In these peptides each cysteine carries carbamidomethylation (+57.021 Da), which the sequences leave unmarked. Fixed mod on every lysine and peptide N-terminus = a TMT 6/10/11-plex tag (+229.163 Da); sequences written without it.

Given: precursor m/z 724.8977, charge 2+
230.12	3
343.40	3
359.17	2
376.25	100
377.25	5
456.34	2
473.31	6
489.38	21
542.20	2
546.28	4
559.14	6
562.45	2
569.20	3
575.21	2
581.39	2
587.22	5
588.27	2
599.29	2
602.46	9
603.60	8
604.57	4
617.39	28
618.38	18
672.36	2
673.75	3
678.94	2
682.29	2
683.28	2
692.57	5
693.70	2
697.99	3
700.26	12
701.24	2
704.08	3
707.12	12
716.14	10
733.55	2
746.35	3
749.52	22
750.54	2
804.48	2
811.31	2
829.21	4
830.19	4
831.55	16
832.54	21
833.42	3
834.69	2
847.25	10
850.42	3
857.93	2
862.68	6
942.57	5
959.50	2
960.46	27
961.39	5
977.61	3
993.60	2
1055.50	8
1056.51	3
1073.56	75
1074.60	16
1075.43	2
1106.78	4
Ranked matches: {"M[Oxidation]PLEMEPK": "leaning, 80%"}
Annotated peaks: y1 (376.25); y2 (473.31); y3 (602.46); b3 (587.22); b5 (847.25); b7 (1073.56); b3-H2O (569.20); b3 iso1 (588.27); b7 iso1 (1074.60)

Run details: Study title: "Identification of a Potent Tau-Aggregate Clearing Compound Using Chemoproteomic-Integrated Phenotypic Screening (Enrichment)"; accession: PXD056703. This one is from Homo sapiens. Recorded for this sample: strain: SH-SY5Y; material: cell lysate; extract: streptavidin enrichment of probe-labelled proteins. Proteins were subjected to digestion with trypsin. Fragmentation: CID; instrument: Orbitrap Fusion Lumos. Fragments were measured at unit resolution, so match them within 0.5 m/z.